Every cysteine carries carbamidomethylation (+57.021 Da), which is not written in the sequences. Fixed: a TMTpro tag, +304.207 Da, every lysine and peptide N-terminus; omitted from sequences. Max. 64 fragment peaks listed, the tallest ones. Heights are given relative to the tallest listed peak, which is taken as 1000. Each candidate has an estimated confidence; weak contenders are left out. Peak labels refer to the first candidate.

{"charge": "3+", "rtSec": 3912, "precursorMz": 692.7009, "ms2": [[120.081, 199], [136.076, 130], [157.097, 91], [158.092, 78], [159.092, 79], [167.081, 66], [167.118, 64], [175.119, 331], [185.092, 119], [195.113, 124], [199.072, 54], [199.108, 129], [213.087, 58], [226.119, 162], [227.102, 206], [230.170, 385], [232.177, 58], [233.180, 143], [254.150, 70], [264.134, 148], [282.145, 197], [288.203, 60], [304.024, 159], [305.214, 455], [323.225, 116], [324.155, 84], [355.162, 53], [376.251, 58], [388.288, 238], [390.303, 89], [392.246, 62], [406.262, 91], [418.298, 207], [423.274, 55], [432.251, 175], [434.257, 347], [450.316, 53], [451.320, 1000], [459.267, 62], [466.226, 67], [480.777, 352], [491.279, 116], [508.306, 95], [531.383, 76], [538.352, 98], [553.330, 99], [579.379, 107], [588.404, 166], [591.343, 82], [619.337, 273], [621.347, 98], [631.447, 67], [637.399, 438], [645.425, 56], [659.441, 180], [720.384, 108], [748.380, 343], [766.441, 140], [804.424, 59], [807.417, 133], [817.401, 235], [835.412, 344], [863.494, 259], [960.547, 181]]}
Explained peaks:
451.320 y1 +K
637.399 y2 +W
766.441 y3 +E
863.494 y4 +P
432.251 y4^2+
960.547 y5 +P
480.777 y5^2+
621.347 y8^2+ +PPS
434.257 b1 +E
491.279 b2 +G
619.337 b3 +Q
748.380 b4 +E
835.412 b5 +S
720.384 y10-H2O^2+
817.401 b5-H2O
406.262 a1
591.343 a3
807.417 a5
157.097 internal-SP-CO
167.081 internal-SP-H2O
167.118 internal-PP-CO
185.092 internal-SP
195.113 internal-PP
199.108 internal-PE-CO
227.102 internal-PE
264.134 internal-SPP-H2O
282.145 internal-SPP
324.155 internal-PPE
159.092 W immonium
305.214 tag ion
Match: EGQESPPSPPEWK
ID confidence: 99%
PTMs: only the fixed ones | Mass error: -0.6 ppm | Share of listed intensity explained: 62% | Bonds covered: 10 of 12 | Species: Rattus norvegicus

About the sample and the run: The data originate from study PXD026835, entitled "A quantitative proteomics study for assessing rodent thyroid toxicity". Species sampled: Rattus norvegicus. The sample: strain: Wistar (RjHan:WI), male; material: liver; fraction: 2. Proteins were digested with trypsin. MS2 spectra: HCD, acquired on Q Exactive HF.